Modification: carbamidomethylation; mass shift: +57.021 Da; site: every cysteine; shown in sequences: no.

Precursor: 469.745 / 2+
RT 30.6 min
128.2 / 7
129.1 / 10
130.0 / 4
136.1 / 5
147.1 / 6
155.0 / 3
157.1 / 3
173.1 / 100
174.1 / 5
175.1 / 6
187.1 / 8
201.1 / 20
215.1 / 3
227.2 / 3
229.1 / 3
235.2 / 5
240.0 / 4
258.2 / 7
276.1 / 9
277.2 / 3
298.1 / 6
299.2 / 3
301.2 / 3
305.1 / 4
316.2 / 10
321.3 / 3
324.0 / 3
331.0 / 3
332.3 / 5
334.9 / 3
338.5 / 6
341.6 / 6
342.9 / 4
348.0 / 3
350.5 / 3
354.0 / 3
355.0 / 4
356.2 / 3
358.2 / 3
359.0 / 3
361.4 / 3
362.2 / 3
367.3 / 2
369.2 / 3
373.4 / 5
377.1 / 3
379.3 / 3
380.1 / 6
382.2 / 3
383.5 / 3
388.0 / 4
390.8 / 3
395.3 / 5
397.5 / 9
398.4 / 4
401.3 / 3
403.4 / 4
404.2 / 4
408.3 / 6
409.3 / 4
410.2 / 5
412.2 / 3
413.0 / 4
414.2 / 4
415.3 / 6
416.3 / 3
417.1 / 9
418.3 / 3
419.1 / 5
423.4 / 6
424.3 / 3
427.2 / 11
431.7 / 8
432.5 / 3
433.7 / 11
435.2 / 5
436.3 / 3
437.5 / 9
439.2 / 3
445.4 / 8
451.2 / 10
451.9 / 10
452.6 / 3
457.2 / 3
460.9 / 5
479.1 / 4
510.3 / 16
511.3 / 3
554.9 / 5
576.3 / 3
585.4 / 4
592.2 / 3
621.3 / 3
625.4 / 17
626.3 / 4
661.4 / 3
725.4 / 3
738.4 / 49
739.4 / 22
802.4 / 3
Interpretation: TVIDSFEK - 0.99
Modified residues: none; Backbone bonds with an ion: 5 of 7; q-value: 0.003; Measured neutral mass: 937.475 Da
Peaks accounted for:
mz,ion
129.1,y1-H2O
147.1,y1
173.1,a2
201.1,b2
258.2,y2-H2O
276.1,y2
510.3,y4
511.3,y4 isotope
625.4,y5
626.3,y5 isotope
738.4,y6
739.4,y6 isotope

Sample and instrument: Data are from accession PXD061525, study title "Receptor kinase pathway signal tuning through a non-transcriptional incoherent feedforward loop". The sample under study is from Arabidopsis thaliana. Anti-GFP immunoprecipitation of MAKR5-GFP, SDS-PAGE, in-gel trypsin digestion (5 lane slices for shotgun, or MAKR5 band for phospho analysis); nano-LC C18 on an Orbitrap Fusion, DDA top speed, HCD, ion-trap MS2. Sample details: treatment: mock; material: cotyledons (VISUAL assay); time: 30 min treatment; extract: anti-GFP immunoprecipitate, MAKR5 gel band 60-100 kDa. Proteolysis was carried out with trypsin. Spectra from Orbitrap Fusion. Expect fragment mass errors of up to 0.5 m/z.